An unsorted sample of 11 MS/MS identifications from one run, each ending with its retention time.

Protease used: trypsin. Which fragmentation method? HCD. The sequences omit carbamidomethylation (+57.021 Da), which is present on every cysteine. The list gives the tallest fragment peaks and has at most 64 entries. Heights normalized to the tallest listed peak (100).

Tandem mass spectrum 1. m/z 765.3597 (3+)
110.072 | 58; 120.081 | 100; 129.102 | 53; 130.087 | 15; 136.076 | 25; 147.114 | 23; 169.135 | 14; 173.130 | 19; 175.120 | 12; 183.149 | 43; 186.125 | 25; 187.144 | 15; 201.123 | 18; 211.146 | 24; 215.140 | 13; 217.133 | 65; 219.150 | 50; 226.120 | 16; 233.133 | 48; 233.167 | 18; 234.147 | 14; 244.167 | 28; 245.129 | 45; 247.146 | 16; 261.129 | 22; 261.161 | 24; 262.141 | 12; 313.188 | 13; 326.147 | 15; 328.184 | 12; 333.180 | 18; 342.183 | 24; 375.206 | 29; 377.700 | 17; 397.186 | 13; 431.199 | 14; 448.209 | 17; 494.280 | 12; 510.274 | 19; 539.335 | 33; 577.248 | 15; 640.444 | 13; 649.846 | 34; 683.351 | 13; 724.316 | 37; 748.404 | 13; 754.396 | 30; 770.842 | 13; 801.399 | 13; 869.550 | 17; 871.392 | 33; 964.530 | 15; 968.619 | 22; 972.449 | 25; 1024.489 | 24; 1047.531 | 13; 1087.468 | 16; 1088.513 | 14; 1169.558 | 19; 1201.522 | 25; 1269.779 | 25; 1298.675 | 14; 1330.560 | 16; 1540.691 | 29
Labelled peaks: 147.114 y1; 262.141 y2; 333.180 y3; 448.209 y4; 577.248 y5; 724.316 y6; 871.392 y7; 972.449 y8; 1087.468 y9; 1201.522 y10; 1330.560 y11; 1540.691 y13; 770.842 y13^2+; 245.129 b2; 683.351 b6; 342.183 b6^2+; 754.396 b7; 377.700 b7^2+; 964.530 b9; 129.102 y1-18; 130.087 y1-17; 217.133 a2; 173.130 internal LS-28; 183.149 internal PI-28; 201.123 internal LS; 211.146 internal PI; 233.167 internal FL-28; 261.161 internal FL; 326.147 internal STH; 397.186 internal STHA; 110.072 imm. H; 120.081 imm. F
Assignment: PFLSTHAPIENDTFFEDADK
How sure: high
Eluted at 99.2 min

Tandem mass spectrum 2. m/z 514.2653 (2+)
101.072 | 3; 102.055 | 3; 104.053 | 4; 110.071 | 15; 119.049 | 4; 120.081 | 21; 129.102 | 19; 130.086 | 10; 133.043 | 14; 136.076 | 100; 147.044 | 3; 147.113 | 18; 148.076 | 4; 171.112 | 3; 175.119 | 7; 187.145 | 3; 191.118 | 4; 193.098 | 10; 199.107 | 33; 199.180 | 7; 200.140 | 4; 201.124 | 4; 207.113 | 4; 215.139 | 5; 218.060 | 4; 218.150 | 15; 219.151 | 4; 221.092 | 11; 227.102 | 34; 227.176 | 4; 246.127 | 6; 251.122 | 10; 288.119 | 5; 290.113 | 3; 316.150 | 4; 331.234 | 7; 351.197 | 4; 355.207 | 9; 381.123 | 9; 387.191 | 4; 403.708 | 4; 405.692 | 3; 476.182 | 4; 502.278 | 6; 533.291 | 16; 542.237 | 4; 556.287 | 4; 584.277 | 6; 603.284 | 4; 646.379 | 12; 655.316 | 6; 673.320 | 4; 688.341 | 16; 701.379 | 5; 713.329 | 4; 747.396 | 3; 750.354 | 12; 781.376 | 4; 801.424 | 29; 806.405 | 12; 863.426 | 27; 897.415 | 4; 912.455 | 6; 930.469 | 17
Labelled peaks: 147.113 y1; 218.150 y2; 355.207 y3; 502.278 y4; 688.341 y6; 801.424 y7; 930.469 y8; 227.102 b2; 673.320 b6; 405.692 b7^2+; 129.102 y1-18; 130.086 y1-17; 200.140 y2-18; 201.124 y2-17; 912.455 y8-18; 199.107 a2; 102.055 imm. E; 110.071 imm. H; 120.081 imm. F; 219.151 y2 iso1
Assignment: PELGEFHAK
How sure: high
Eluted at 62.5 min

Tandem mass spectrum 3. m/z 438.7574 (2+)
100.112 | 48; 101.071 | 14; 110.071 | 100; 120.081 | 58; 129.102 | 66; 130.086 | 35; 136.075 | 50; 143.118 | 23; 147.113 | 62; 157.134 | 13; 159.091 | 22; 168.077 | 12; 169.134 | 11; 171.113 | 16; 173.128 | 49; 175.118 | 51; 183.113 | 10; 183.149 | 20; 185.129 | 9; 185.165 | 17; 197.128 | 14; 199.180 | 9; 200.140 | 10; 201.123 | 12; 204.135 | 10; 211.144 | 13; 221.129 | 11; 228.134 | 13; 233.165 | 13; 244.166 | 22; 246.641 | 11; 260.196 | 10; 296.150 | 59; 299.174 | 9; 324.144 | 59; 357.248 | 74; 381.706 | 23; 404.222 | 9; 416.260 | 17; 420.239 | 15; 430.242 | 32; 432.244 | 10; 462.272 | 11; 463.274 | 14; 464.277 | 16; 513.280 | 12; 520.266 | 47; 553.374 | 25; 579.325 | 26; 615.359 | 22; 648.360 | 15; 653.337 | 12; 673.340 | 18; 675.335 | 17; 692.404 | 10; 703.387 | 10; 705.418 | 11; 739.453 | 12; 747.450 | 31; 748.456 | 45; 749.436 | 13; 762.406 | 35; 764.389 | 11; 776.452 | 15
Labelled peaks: 147.113 y1; 260.196 y2; 357.248 y3; 553.374 y5; 739.453 y6; 324.144 b2; 520.266 b4; 129.102 y1-18; 130.086 y1-17; 296.150 a2; 430.242 prec-17^2+; 110.071 imm. H; 159.091 imm. W
Assignment: HWPVPLK
How sure: fairly high
Eluted at 60.6 min

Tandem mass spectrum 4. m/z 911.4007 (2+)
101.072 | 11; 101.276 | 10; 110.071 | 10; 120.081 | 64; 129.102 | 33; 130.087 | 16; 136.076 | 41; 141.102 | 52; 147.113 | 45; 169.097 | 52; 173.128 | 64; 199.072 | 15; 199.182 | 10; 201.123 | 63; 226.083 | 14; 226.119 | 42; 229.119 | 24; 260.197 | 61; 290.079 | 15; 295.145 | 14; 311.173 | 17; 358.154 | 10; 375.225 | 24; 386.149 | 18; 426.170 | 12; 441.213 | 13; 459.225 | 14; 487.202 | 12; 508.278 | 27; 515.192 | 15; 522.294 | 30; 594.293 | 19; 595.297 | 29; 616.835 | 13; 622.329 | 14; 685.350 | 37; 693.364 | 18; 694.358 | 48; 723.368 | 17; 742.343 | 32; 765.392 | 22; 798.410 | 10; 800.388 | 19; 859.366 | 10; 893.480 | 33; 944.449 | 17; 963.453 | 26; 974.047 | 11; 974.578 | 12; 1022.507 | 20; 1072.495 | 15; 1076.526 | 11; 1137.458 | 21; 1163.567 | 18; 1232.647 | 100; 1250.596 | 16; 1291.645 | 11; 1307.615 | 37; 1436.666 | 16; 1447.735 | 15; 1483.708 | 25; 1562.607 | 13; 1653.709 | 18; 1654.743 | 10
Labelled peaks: 147.113 y1; 260.197 y2; 375.225 y3; 522.294 y4; 685.350 y5; 800.388 y6; 963.453 y7; 1076.526 y8; 1163.567 y9; 1250.596 y10; 1307.615 y11; 1436.666 y12; 1653.709 y14; 169.097 b2; 226.119 b3; 386.149 b4; 515.192 b5; 859.366 b9; 1137.458 b11; 1562.607 b14; 129.102 y1-18; 130.087 y1-17; 141.102 a2; 358.154 a4; 173.128 internal SL-28; 201.123 internal SL; 229.119 internal DL; 290.079 internal CE; 120.081 imm. F; 136.076 imm. Y
Assignment: PAGCEGSSLYDYFDLK
How sure: high
Eluted at 109.5 min

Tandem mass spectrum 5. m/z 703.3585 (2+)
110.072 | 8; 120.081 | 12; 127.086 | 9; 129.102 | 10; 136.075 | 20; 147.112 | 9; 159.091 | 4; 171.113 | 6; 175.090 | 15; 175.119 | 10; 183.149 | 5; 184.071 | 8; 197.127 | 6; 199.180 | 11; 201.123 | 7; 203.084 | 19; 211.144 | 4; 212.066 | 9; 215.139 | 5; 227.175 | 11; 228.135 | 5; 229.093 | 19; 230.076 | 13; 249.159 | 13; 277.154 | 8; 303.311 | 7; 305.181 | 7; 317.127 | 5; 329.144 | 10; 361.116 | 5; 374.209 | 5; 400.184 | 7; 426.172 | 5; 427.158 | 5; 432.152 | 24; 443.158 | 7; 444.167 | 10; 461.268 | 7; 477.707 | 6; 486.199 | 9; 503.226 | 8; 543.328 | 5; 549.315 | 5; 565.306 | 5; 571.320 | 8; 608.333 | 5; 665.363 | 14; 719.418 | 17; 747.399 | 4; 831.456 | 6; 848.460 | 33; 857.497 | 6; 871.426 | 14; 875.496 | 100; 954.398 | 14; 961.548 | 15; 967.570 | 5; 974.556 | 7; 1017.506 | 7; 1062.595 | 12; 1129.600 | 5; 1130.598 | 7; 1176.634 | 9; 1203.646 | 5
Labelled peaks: 147.112 y1; 305.181 y3; 461.268 y5; 608.333 y6; 665.363 y7; 875.496 y9; 974.556 y10; 1203.646 y12; 203.084 b2; 317.127 b3; 432.152 b4; 129.102 y1-18; 201.123 y2-17; 857.497 y9-18; 175.090 a2; 329.144 internal NDV; 361.116 internal MND; 571.320 internal PLGFGV; 120.081 imm. F
Assignment: AMNDVPLGFGVSAK
How sure: high
Eluted at 92.5 min

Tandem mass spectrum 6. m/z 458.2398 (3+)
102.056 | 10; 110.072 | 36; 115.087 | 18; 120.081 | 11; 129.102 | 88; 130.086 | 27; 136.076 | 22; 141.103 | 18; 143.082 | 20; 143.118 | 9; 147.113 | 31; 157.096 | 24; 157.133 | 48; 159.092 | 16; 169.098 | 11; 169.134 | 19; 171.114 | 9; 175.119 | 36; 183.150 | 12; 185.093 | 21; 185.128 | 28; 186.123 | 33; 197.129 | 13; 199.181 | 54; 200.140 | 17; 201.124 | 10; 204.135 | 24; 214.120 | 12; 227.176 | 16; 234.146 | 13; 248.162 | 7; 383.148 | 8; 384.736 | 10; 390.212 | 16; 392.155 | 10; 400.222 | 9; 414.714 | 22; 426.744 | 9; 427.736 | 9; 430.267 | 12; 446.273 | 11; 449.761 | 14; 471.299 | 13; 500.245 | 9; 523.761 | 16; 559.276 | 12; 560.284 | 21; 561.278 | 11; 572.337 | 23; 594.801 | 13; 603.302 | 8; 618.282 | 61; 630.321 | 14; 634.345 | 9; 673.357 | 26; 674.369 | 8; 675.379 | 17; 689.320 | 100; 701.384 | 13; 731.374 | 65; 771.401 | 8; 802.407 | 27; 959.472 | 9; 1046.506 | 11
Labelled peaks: 147.113 y1; 204.135 y2; 634.345 y6; 771.401 y7; 959.472 y9; 1046.506 y10; 523.761 y10^2+; 559.276 y11^2+; 594.801 y12^2+; 630.321 y13^2+; 185.128 b2; 129.102 y1-18; 130.086 y1-17; 186.123 y2-18; 157.133 a2; 214.120 internal AAA; 102.056 imm. E; 110.072 imm. H
Assignment: IAAASSTHTESIGK
How sure: high
Eluted at 33.5 min

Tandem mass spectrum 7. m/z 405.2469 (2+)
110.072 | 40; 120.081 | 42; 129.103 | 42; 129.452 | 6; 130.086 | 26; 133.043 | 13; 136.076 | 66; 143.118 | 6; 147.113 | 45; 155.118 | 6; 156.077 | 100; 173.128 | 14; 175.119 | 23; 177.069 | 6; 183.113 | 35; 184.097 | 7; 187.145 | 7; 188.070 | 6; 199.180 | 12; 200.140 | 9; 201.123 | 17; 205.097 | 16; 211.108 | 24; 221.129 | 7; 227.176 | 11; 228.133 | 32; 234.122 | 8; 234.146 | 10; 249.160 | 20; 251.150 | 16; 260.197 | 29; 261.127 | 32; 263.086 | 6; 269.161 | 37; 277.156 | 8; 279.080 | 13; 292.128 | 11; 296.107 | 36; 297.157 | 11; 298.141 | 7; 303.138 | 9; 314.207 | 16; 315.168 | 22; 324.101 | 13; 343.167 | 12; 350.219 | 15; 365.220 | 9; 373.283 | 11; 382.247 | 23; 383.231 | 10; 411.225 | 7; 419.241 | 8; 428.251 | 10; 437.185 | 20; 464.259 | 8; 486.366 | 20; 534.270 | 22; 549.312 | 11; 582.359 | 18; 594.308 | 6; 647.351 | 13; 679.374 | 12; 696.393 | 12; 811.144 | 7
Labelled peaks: 156.077 y1; 269.161 y2; 382.247 y3; 582.359 y5; 696.393 y6; 228.133 b2; 315.168 b3; 428.251 b4; 251.150 y2-18; 679.374 y6-17; 211.108 b2-17; 297.157 b3-18; 298.141 b3-17; 411.225 b4-17; 200.140 a2; 314.207 internal SIL; 110.072 imm. H
Assignment: LNSILLH
How sure: high
Eluted at 71.4 min

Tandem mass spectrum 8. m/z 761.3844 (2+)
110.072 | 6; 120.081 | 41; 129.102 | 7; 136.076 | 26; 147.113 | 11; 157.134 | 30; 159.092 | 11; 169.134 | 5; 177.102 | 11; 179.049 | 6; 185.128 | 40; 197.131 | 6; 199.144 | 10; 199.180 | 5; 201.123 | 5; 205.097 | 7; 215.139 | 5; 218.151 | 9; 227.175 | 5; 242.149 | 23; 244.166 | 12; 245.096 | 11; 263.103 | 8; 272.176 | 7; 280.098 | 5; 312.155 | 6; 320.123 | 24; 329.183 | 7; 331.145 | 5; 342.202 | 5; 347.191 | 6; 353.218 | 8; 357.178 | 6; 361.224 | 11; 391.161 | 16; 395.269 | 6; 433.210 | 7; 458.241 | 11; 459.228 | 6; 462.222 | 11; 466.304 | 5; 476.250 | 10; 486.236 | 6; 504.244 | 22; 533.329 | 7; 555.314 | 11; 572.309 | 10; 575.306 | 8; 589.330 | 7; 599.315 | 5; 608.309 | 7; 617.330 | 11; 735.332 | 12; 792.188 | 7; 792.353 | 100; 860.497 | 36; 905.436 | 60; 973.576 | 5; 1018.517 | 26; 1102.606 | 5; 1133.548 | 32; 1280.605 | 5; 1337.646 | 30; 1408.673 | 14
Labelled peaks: 147.113 y1; 218.151 y2; 347.191 y3; 462.222 y4; 575.306 y5; 735.332 y6; 792.353 y7; 905.436 y8; 1018.517 y9; 1133.548 y10; 1280.605 y11; 1337.646 y12; 1408.673 y13; 185.128 b2; 242.149 b3; 504.244 b5; 617.330 b6; 129.102 y1-18; 201.123 y2-17; 329.183 y3-18; 486.236 b5-18; 599.315 b6-18; 157.134 a2; 476.250 a5; 589.330 a6; 177.102 internal GF-28; 199.180 internal LI-28; 205.097 internal GF; 227.175 internal LI; 263.103 internal FD; 320.123 internal GFD; 331.145 internal IGC; 342.202 internal DLI; 391.161 internal AGFD; 433.210 internal GFDL; 120.081 imm. F
Assignment: IAGFDLIGCIDEAK
How sure: high
Eluted at 115.5 min

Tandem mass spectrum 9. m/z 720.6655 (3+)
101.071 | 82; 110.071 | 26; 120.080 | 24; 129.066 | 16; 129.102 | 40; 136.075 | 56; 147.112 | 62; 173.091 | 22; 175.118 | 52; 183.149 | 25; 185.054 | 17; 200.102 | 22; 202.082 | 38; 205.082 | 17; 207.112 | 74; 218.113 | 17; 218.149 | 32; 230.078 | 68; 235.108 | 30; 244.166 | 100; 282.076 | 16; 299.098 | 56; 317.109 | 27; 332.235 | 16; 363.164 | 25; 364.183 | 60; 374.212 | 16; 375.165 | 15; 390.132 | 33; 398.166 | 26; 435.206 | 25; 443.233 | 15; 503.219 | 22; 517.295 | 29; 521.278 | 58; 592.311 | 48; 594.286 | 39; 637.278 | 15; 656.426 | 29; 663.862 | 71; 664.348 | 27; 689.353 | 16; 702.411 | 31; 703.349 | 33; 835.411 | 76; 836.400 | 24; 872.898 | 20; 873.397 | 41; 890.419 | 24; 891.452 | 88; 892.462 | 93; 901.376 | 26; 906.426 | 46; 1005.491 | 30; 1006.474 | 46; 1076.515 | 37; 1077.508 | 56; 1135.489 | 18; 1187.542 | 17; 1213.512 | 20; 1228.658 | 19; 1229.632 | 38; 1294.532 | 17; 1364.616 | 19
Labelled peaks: 175.118 y1; 374.212 y3; 521.278 y4; 592.311 y5; 835.411 y7; 906.426 y8; 1364.616 y13; 872.898 y17^2+; 230.078 b2; 317.109 b3; 703.349 y6-17; 299.098 b3-18; 398.166 b4-18; 202.082 a2; 101.071 imm. Q; 110.071 imm. H; 120.080 imm. F; 873.397 y17^2+ iso1
Assignment: NDSVATAHADSNAADQAFAQR
How sure: high
Eluted at 57.3 min

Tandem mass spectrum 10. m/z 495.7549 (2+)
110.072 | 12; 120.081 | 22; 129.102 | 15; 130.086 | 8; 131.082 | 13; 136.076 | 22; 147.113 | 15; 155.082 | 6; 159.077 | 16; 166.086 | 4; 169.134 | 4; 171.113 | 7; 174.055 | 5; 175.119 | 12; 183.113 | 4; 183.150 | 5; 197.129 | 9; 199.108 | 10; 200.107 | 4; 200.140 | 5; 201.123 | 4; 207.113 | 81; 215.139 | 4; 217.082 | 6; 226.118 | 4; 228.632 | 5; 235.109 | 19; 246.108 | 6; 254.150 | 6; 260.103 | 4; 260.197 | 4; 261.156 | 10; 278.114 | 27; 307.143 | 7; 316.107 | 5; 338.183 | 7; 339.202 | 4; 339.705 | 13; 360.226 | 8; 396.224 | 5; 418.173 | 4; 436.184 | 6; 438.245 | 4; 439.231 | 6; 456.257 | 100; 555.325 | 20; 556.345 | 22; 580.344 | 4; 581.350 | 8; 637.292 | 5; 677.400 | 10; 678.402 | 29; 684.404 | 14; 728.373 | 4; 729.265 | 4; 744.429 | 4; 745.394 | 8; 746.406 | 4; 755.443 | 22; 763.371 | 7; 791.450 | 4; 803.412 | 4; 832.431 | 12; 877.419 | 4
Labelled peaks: 175.119 y1; 456.257 y4; 228.632 y4^2+; 555.325 y5; 745.394 y6; 832.431 y7; 159.077 b2; 246.108 b3; 436.184 b4; 438.245 y4-18; 439.231 y4-17; 728.373 y6-17; 418.173 b4-18; 131.082 a2
Assignment: SASW(+3.99)VPPSR
How sure: fairly high
Eluted at 53.7 min

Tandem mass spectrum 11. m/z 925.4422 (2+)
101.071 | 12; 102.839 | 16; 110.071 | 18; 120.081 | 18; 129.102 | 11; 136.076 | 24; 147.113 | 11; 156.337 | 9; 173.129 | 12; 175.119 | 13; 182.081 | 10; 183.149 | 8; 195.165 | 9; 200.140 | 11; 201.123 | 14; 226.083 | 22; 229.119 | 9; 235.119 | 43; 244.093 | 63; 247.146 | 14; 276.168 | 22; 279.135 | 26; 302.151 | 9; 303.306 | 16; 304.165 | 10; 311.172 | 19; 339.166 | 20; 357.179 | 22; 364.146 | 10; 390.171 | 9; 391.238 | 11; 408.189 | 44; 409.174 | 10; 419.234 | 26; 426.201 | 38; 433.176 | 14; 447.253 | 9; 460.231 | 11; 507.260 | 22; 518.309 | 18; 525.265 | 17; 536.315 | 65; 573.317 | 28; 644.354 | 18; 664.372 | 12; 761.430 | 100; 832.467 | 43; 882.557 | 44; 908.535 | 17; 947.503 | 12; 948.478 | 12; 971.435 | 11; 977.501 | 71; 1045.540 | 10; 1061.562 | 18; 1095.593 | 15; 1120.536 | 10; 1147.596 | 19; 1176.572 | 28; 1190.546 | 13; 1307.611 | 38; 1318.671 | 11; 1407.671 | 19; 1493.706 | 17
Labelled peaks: 536.315 y5; 664.372 y7; 761.430 y8; 832.467 y9; 947.503 y10; 1176.572 y12; 1307.611 y13; 1493.706 y15; 244.093 b2; 357.179 b3; 226.083 b2-18; 339.166 b3-18; 426.201 b4-18; 525.265 b5-18; 433.176 internal SVMD; 460.231 internal PGAPH; 573.317 internal PGAPHL; 110.071 imm. H
Assignment: ENLSVMDNDAPGAPHLAV
How sure: high
Eluted at 98.6 min